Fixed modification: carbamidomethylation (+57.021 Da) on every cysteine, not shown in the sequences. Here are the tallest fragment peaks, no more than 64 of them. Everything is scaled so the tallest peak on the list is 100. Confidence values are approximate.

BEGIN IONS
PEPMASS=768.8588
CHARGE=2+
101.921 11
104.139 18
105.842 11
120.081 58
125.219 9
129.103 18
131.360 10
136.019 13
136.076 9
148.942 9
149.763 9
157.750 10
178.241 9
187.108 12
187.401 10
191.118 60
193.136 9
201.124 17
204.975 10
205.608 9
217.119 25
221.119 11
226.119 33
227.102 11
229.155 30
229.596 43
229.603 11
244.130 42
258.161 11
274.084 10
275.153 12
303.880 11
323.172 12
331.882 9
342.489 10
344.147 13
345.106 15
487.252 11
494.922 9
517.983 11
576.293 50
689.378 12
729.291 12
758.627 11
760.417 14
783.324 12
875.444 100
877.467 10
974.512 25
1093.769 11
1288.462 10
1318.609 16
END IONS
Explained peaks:
y4: 576.293
y5 +L: 689.378
y6 +A: 760.417
y7 +D: 875.444
y8 +V: 974.512
y11 +DND: 1318.609
a2: 191.118
internal DND: 345.106
immonium F: 120.081
Peptide: AFDNDVDALCNLR[Methyl] (good, 85%)
Mods: methylation on R13
Calculated mass: 1535.7038 Da
Precursor mass error: -0.5 ppm
Explained intensity: 37%
Backbone bonds with an ion: 6 of 12
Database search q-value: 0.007
Protein match: Propionyl-CoA carboxylase beta chain, mitochondrial (Pccb, Q99MN9)
Taxon: Mus musculus

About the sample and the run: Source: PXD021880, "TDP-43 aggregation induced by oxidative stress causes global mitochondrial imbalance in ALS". Organism of origin: Mus musculus. The protease used was trypsin. MS/MS acquired on Q Exactive HF. These are deconvoluted peaks, so an ion of higher charge, the precursor included, can appear at its 1+ m/z.